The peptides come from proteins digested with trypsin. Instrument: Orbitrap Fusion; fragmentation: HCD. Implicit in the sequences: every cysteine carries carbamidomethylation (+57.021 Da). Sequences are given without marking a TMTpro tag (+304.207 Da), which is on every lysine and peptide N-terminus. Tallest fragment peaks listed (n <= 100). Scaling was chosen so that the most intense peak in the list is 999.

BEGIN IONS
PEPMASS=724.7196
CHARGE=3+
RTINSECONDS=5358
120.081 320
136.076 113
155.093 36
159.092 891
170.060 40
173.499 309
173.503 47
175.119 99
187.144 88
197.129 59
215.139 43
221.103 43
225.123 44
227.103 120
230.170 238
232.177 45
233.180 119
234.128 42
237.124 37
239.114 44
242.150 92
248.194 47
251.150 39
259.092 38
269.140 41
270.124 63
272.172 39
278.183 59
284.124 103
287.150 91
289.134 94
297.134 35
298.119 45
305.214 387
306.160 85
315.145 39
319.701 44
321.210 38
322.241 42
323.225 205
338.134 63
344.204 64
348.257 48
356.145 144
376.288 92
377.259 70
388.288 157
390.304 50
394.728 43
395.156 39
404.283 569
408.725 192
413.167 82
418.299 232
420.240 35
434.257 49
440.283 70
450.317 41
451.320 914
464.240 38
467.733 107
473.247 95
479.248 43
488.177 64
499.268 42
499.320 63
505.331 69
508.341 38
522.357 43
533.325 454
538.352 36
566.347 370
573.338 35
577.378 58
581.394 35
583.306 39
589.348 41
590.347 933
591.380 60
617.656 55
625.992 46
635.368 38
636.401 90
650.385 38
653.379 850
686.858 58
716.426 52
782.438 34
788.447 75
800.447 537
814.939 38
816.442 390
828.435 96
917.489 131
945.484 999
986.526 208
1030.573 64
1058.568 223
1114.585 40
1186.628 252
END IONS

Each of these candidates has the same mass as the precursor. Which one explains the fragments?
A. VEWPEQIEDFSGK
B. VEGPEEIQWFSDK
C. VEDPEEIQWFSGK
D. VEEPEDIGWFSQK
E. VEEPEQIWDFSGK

Option B. Number of matched b and y ions: 8 for A, 13 for B, 4 for C, 3 for D and 4 for E.

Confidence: 99%
Peak labels: imm(F) = 120.081 | imm(W) = 159.092 | internal PE = 227.103 | internal IQ = 242.150 | internal EE = 259.092 | internal EGP = 284.124 | internal QW-CO = 287.150 | whole tag = 305.214 | internal QW = 315.145 | internal PEE-H2O = 338.134 | internal PEE = 356.145 | a1 = 376.288 | b1 = 404.283 | internal EGPE = 413.167 | y1 = 451.320 | a2 = 505.331 | b2 = 533.325 | y2 = 566.347 | b3 = 590.347 | y3-H2O = 635.368 | y3 = 653.379 | y4-H2O = 782.438 | a5 = 788.447 | y4 = 800.447 | b5 = 816.442 | a6 = 917.489 | b6 = 945.484 | y5 = 986.526 | a7 = 1030.573 | b7 = 1058.568 | y6 = 1114.585 | b8 = 1186.628